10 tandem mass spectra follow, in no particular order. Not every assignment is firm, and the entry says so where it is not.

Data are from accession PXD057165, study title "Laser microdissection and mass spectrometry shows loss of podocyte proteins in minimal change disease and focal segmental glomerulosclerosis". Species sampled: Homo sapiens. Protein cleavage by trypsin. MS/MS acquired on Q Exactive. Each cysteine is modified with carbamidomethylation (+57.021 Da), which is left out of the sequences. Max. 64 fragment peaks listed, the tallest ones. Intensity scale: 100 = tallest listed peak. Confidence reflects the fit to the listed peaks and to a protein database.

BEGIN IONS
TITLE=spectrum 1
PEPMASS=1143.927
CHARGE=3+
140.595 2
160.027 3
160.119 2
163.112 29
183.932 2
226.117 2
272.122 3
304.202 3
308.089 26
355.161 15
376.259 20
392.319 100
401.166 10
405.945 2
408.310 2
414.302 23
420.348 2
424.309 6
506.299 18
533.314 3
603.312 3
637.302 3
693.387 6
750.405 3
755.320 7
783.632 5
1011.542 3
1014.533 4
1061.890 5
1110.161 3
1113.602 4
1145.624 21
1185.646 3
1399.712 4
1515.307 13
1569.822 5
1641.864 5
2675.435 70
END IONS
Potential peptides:
* SPSEPQEPLVQDLQAAVAAVQSAVHELLEFAR (low, 60%)
Assignments:
272.122 b3
355.161 internal-EPQ
401.166 b4
755.320 b7
1014.533 y8
1113.602 y9
1399.712 y12
1515.307 y28++
1569.822 y14
2675.435 y25

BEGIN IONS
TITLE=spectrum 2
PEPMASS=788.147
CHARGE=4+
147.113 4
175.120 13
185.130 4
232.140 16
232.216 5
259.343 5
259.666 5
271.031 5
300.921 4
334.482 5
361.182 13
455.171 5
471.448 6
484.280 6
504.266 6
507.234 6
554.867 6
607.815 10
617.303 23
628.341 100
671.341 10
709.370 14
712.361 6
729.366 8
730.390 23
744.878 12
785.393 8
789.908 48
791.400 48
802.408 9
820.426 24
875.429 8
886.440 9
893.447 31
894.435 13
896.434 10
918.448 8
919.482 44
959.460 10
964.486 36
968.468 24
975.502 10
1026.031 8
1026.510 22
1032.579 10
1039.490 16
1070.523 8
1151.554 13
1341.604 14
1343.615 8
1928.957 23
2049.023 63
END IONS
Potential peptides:
* VSGHLHVGHTPVHFTDVDLHAYIVGNDGR (fairly high, 90%)
Molecular formula: C140H209N43O41; Monoisotopic mass: 3148.5591 Da; Explained intensity: 34%; Bond coverage: 9 of 28
Assignments:
175.120 y1
232.140 y2
504.266 b10-H2O++
607.815 y11++
617.303 y6
712.361 y7-H2O
729.366 b20+++
730.390 b7
875.429 y8-H2O
893.447 y8
896.434 y16++
959.460 b18-H2O++
964.486 y9
968.468 b18++
2049.023 b19

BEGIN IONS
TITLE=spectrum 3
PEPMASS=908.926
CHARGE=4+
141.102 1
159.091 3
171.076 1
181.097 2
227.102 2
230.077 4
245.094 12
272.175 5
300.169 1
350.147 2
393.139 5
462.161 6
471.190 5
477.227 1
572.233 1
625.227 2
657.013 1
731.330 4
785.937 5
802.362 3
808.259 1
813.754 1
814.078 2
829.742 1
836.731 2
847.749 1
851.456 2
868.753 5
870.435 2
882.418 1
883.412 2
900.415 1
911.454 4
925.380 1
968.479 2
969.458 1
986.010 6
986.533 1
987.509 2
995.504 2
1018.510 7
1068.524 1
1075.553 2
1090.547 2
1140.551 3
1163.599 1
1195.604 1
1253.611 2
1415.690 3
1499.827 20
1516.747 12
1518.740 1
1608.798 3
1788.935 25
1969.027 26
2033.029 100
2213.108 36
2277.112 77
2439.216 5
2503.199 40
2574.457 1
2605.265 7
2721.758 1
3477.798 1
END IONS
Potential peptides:
* NDYSYWLSTPEPM(+15.99)PM(+15.99)SMAPITGENIRPFISR (fairly high, 85%)
Molecular formula: C161H242N40O50S3; Monoisotopic mass: 3631.6786 Da; Explained intensity: 81%; Bond coverage: 11 of 30
Assignments:
159.091 imm W
227.102 internal-PE
230.077 b2
245.094 internal-PM(+15.99)
272.175 internal-WL-CO
300.169 internal-WL
350.147 internal-YW
393.139 b3
462.161 b4-H2O
471.190 internal-PEPM(+15.99)
625.227 b5-H2O
785.937 y14++
851.456 y15++
868.753 y23+++
925.380 b7-NH3
968.479 y17++
1499.827 y13
1788.935 y16
1969.027 y18-CH4SO
2033.029 y18
2213.108 y20-CH4SO
2277.112 y20
2439.216 y22-CH4SO
2503.199 y22

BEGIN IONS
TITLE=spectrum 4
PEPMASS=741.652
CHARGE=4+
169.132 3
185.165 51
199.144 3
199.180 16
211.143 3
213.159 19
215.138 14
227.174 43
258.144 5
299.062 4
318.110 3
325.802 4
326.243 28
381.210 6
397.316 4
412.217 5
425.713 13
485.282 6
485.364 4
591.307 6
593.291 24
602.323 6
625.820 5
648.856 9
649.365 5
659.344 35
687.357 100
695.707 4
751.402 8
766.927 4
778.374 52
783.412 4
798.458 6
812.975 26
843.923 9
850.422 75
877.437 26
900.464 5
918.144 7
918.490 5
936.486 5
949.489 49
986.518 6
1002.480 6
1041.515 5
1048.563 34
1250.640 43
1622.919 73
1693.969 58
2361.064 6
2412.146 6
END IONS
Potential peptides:
* VLGESPVPHTVLNLKEPLYVGGAPDFSK (low, 60%)
Assignments:
185.165 a2
213.159 b2
381.210 y3
593.291 y5
625.820 y12++
778.374 y8
877.437 y9
1250.640 y12

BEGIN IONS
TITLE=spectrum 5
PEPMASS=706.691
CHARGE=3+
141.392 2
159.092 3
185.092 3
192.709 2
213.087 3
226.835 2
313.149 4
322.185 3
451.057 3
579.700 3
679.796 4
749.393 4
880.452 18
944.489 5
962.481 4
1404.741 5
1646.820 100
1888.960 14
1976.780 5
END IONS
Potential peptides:
* ETGAIGQERVDNVNAFIER (low, 60%)
Assignments:
213.087 b2-H2O
749.393 y6
880.452 y15++
944.489 y17++
1646.820 y14

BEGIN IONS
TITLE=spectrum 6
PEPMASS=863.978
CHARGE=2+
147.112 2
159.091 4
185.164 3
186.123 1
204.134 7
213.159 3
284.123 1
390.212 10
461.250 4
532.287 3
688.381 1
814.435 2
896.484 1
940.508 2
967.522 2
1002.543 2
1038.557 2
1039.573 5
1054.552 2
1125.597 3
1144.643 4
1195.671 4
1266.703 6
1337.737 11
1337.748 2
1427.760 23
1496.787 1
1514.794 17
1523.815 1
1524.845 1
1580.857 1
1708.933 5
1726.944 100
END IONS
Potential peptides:
* VLSPADKTNVK(+42.01)AAWGK (medium, 70%)
* VLSPADK(+42.01)TNVKAAWGK (very low, 25%)
These differ only in where the modification sits.
Assignments, taking the likeliest candidate:
147.112 y1
159.091 imm W
185.164 a2
186.123 y2-H2O
204.134 y2
213.159 b2
284.123 internal-PAD
390.212 y3
461.250 y4
532.287 y5
814.435 y15++
1144.643 y10
1195.671 b11
1266.703 b12
1337.737 b13
1427.760 y13
1496.787 y14-H2O
1514.794 y14
1523.815 b14
1726.944 precursor

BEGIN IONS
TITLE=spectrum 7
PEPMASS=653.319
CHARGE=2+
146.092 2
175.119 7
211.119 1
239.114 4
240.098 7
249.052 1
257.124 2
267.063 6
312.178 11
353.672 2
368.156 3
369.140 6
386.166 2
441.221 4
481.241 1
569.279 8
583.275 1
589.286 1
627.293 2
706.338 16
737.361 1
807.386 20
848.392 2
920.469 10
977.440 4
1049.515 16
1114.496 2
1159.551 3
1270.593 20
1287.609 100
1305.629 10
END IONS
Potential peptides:
* QQELTHQEHR (high, 99%)
Molecular formula: C53H84N20O19; Monoisotopic mass: 1304.6222 Da; Explained intensity: 52%; Bond coverage: 9 of 9
Assignments:
175.119 y1
239.114 b2-H2O
240.098 b2-NH3
257.124 b2
312.178 y2
353.672 y5++
368.156 b3-H2O
369.140 b3-NH3
386.166 b3
441.221 y3
481.241 b4-H2O
569.279 y4
583.275 b5-NH3
589.286 y9++
706.338 y5
737.361 b6
807.386 y6
848.392 b7-NH3
920.469 y7
977.440 b8-NH3
1049.515 y8
1114.496 b9-NH3
1159.551 y9-H2O
1305.629 precursor

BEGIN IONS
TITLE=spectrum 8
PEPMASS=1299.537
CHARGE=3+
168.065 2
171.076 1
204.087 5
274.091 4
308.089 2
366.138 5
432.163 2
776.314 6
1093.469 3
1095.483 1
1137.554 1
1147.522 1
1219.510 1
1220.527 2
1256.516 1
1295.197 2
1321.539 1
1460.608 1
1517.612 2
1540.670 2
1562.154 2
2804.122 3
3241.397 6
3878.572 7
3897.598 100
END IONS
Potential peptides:
* RCDLCAPGYYGFGPTGCQACQCSHEGALSSLCEK (low, 60%)
Assignments:
432.163 b3
776.314 b6
1093.469 b9
1256.516 b10
1460.608 b12
1517.612 b13
2804.122 b24

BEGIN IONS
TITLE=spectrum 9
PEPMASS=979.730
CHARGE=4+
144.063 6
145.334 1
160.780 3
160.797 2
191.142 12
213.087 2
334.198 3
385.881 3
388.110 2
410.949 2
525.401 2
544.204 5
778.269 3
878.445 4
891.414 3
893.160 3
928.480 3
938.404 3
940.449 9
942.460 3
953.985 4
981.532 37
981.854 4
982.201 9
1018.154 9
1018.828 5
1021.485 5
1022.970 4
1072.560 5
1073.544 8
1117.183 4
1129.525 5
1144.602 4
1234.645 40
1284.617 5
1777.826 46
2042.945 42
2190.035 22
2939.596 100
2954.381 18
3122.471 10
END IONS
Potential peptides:
* VFQGVLELEGVEGQELFYTPEMADPKSELFGETAR (low, 60%)
Assignments:
544.204 internal-PEMAD
1021.485 y18++
1072.560 b10
1234.645 y11
1777.826 y16

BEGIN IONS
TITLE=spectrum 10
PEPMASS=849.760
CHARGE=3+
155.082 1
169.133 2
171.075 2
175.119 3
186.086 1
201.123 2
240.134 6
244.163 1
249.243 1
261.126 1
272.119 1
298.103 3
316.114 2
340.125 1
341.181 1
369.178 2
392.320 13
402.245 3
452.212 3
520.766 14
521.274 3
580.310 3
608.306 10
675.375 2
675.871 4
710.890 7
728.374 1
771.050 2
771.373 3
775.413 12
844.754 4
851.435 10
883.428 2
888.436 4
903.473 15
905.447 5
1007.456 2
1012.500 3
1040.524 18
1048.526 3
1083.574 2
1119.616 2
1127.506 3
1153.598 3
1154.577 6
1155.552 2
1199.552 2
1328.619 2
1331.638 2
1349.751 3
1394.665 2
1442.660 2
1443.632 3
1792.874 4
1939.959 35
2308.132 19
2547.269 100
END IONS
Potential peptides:
* (-17.03)-QKPDGVFQEDAPVIHQEMIGGLR (high, 99%)
Molecular formula: C112H175N31O35S; Monoisotopic mass: 2546.2588 Da; Explained intensity: 78%; Bond coverage: 13 of 22
Assignments:
175.119 y1
240.134 b2
298.103 internal-EDA-H2O
316.114 internal-EDA
341.181 internal-KPD
369.178 b7-H2O++
402.245 y4
452.212 b4
520.766 y9++
580.310 a6
608.306 b6
675.375 y12++
710.890 y13++
775.413 y7
883.428 b8
888.436 y16-NH3++
903.473 y8
1040.524 y9
1048.526 y19++
1127.506 b10
1153.598 y10
1154.577 y21++
1349.751 y12
1394.665 b13
1792.874 y16
1939.959 y17
2308.132 y21
2547.269 precursor